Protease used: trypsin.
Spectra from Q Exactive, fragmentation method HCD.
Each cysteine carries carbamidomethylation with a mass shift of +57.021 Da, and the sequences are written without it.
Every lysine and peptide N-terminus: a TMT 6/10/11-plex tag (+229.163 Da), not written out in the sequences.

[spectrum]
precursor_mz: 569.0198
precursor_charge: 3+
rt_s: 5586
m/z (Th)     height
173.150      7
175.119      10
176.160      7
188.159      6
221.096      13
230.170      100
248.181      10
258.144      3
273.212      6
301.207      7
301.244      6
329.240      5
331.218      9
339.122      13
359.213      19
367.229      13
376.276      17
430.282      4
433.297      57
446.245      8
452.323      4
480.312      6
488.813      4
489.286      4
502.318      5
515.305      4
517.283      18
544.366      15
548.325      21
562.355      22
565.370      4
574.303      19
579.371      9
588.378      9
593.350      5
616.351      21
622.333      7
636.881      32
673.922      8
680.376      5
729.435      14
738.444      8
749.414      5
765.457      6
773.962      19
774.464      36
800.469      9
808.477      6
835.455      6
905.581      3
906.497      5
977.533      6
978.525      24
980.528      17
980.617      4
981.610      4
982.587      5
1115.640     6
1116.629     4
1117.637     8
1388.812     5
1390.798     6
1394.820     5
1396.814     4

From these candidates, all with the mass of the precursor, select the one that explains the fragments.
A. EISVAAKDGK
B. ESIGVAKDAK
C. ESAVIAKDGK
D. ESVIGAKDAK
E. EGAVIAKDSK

ESAVIAKDGK, option C. Matching the b and y ions to the spectrum gives 11 for A, 6 for B, 14 for C, 5 for D and 3 for E.

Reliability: firm, 99%
Identified fragments: cleaved tag at 230.17, y2 at 433.30, b8++ at 636.88, y3 at 548.33, b4 at 616.35, b1 at 359.21, b3 at 517.28, y1 at 376.28, b5 at 729.44, b7++ at 579.37, b6 at 800.47, a1 at 331.22, b2 at 446.25, y9++ at 673.92, y5++ at 488.81, a3 at 489.29, internal-SAV at 258.14, y4 at 905.58